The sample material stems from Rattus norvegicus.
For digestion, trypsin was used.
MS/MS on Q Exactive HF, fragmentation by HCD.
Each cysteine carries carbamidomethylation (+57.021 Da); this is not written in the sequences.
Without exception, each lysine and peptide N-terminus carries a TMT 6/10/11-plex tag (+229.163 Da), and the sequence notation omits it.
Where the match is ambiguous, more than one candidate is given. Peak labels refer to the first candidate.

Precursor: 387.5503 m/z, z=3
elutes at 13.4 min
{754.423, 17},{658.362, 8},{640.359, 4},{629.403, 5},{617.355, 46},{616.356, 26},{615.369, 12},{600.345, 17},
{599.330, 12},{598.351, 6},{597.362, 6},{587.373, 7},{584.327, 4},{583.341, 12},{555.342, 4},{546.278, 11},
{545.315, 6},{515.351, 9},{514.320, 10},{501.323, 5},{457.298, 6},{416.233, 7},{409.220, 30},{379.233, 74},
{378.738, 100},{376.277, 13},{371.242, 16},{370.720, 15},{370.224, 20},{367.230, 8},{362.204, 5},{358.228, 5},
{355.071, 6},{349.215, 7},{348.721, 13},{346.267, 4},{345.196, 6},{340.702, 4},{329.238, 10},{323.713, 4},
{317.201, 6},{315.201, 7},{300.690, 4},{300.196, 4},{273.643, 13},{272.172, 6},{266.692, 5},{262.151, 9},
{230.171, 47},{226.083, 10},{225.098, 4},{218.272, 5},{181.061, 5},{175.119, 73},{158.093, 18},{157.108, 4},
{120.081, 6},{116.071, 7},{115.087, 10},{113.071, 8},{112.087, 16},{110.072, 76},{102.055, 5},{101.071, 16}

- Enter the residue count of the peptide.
  Number of residues: 8.

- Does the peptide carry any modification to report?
  No, none.

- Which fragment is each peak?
  H immonium at 110.072, y1 at 175.119, cleaved tag at 230.171, y3 at 409.220, y1-NH3 at 158.093, Q immonium at 101.071, R-NH3 immonium at 112.087, y4 2+ at 273.643, b4 at 615.369, y4 at 546.278, b3 at 514.320, b1 at 329.238, y2 at 262.151, a4 at 587.373, F immonium at 120.081, b4-H2O at 597.362, b2 at 457.298, y1-H2O at 157.108

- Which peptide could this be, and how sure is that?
  * VQGTHFSR (confidence 99%)

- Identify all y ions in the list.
  y1, y2, y3 and y4.